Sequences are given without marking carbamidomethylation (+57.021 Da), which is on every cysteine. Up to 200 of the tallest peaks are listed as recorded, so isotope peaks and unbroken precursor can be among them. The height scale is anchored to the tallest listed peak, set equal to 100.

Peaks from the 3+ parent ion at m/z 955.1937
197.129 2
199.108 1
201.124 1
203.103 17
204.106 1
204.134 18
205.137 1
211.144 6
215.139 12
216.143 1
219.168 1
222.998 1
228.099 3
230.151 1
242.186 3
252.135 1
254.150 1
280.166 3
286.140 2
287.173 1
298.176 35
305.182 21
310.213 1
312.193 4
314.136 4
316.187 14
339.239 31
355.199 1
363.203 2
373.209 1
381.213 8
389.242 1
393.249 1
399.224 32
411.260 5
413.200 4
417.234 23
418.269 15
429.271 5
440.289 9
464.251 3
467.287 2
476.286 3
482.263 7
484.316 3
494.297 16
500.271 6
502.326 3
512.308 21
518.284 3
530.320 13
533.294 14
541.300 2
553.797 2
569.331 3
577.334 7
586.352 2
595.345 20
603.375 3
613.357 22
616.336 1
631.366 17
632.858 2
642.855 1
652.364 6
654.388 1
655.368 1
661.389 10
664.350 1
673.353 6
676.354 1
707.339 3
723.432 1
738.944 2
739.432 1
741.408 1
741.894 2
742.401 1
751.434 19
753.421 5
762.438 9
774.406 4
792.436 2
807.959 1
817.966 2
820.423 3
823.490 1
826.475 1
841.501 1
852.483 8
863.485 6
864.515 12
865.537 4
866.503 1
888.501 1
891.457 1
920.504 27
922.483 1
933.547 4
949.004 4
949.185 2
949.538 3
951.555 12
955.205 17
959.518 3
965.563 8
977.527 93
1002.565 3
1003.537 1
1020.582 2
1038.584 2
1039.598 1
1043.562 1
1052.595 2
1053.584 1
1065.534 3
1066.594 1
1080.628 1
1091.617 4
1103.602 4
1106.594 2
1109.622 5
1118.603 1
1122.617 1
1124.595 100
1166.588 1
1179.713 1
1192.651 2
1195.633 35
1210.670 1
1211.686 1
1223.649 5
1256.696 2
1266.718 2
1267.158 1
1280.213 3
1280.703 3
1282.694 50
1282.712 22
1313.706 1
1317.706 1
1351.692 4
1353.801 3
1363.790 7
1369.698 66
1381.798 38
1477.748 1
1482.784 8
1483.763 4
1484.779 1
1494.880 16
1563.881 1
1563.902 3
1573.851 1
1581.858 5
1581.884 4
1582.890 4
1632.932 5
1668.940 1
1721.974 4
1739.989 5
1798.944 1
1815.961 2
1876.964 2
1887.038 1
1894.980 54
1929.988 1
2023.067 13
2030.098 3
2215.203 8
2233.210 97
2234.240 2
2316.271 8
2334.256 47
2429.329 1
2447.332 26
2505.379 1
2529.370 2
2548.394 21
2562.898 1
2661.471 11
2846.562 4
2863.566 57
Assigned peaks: 204.13 = y(2)+ | 305.18 = y(3)+ | 418.27 = y(4)+ | 533.29 = y(5)+ | 661.39 = y(6)+ | 762.44 = y(7)+ | 863.49 = y(8)+ | 920.50 = y(9)+ | 977.53 = y(10)+ | 1124.60 = y(11)+ | 1195.63 = y(12)+ | 1369.70 = y(14)+ | 1482.78 = y(15)+ | 741.89 = y(15)++ | 1581.86 = y(16)+ | 1894.98 = y(19)+ | 2023.07 = y(20)+ | 2233.21 = y(22)+ | 2334.26 = y(23)+ | 2447.33 = y(24)+ | 2548.39 = y(25)+ | 2661.47 = y(26)+ | 203.10 = b(2)+ | 316.19 = b(3)+ | 417.23 = b(4)+ | 530.32 = b(5)+ | 631.37 = b(6)+ | 841.50 = b(8)+ | 1381.80 = b(13)+ | 1494.88 = b(14)+ | 1668.94 = b(16)+ | 1739.99 = b(17)+ | 1887.04 = b(18)+ | 1223.65 = b(24)++ | 1280.21 = b(25)++ | 287.17 = y(3)-H2O+ | 201.12 = y(4)-NH3++ | 373.21 = y(7)-NH3++ | 959.52 = y(10)-H2O+ | 1106.59 = y(11)-H2O+ | 553.80 = y(11)-H2O++ | 1351.69 = y(14)-H2O+ | 676.35 = y(14)-H2O++ | 1876.96 = y(19)-H2O+ | 2215.20 = y(22)-H2O+ | 298.18 = b(3)-H2O+ | 399.22 = b(4)-H2O+ | 512.31 = b(5)-H2O+ | 613.36 = b(6)-H2O+ | 823.49 = b(8)-H2O+ | 632.86 = b(12)-H2O++ | 1363.79 = b(13)-H2O+ | 738.94 = b(14)-H2O++ | 739.43 = b(14)-NH3++ | 1563.90 = b(15)-H2O+ | 1721.97 = b(17)-H2O+ | 389.24 = a(4)+ | 502.33 = a(5)+ | 603.38 = a(6)+ | 1353.80 = a(13)+ | 949.19 = prec-H2O+++ | 2863.57 = prec+ | 197.13 = int. TL-H2O | 199.11 = int. TP | 211.14 = int. PL | 215.14 = int. TL | 230.15 = int. TK | 242.19 = int. LK | 312.19 = int. LTP | 314.14 = int. PTD | 339.24 = int. PLK | 413.20 = int. PTDV | 429.27 = int. TLTL | 440.29 = int. TPLK | 652.36 = int. PLKPTD | 204.11 = b(2)+ M+1 | 205.14 = y(2)+ M+1 | 216.14 = int. TL M+1 | 742.40 = y(15)++ M+1
Top candidate: TTLTLTPLKPTDVLSSAFGGTTKDITGK (prob. 0.99)
Modified residues: none | Chemical formula: C127H215N31O43 | Mass error: +0.1 ppm | Protein match: Uncharacterized protein (NVIE_016740, A0A060HS03) | Residues: 904-931 | Order not fixed by the main ion series: P7-L8, P10-D12, G27-K28

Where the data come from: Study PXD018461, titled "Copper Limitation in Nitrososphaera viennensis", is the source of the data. The sample derives from Nitrososphaera viennensis EN76. The sample: strain: EN76; material: cells; treatment: copper limitation (TETA chelator); time: 13 days; extract: TRIzol protein extract. Digest: trypsin. Mass spectrometer: Q Exactive Plus. Fragment m/z values are singly charged equivalents where a charge could be assigned, and as recorded otherwise.